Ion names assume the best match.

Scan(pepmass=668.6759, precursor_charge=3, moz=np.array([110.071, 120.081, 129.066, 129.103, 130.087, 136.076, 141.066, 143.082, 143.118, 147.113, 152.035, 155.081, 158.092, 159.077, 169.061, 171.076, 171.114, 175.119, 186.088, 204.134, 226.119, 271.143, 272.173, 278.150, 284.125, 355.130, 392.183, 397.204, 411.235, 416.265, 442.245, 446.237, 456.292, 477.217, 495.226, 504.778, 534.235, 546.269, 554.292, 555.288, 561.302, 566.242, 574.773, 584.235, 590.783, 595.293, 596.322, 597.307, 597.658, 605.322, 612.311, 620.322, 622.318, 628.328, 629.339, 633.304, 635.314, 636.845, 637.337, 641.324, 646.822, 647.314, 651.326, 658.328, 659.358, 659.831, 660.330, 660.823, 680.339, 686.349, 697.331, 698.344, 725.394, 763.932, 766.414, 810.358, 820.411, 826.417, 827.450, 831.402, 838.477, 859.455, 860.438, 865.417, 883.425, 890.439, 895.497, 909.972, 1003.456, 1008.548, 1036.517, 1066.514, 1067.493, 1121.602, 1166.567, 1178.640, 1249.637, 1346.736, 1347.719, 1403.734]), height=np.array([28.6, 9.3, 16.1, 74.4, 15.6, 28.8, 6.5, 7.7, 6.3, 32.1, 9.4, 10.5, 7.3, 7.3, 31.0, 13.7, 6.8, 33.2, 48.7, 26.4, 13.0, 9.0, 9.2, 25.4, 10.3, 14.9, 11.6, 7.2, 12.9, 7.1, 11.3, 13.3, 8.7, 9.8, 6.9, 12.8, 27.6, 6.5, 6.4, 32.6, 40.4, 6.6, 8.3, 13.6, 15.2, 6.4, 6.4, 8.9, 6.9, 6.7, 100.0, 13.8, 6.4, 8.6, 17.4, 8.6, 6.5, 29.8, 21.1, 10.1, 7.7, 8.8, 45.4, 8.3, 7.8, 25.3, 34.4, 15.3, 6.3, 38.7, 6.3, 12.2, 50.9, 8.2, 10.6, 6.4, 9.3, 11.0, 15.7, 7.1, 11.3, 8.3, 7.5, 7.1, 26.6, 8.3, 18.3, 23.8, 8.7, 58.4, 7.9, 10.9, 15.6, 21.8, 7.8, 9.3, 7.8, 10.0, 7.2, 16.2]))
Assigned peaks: 175.119 y(1) | 272.173 y(2) | 442.245 y(4) | 555.288 y(5) | 278.150 y(5)++ | 612.311 y(6) | 725.394 y(7) | 838.477 y(8) | 895.497 y(9) | 1008.548 y(10) | 504.778 y(10)++ | 1121.602 y(11) | 561.302 y(11)++ | 1249.637 y(13) | 1403.734 y(15) | 766.414 y(16)++ | 859.455 y(18)++ | 909.972 y(19)++ | 186.088 b(2) | 658.328 b(7) | 826.417 b(9) | 883.425 b(10) | 1166.567 b(13) | 595.293 y(6)-NH3 | 411.235 y(8)-NH3++ | 169.061 b(2)-NH3 | 865.417 b(10)-H2O | 546.269 b(12)-H2O++ | 574.773 b(13)-H2O++ | 158.092 a(2) | 129.066 internal AG | 141.066 internal TG-H2O | 143.082 internal GP[+15.9949]-CO | 143.118 internal GL-CO | 155.081 internal GP | 159.077 internal TG | 171.076 internal GP[+15.9949] | 171.114 internal GL | 226.119 internal GPA | 284.125 internal GP[+15.9949]P[+15.9949]
Candidate peptides:
  GQTGEKGPAGP[+15.9949]P[+15.9949]GLLGP[+15.9949]P[+15.9949]GPR (70%)

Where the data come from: Biological source: Homo sapiens. Cells grown 72 h, crosslinked with DTBP, lysed in RIPA, cell bodies washed off, adhesion complexes scraped, acetone-precipitated, in-gel trypsin digested; nanoLC-MS/MS (UltiMate 3000, Q Exactive HF, 60 min gradient), Mascot/Scaffold spectral counting. Experimental condition: material: integrin adhesion complexes from keratinocytes; time: 72 h culture; extract: DTBP-crosslinked integrin adhesion complex isolation, in-gel trypsin digestion. The protease used was trypsin. Instrument of acquisition: Q Exactive HF.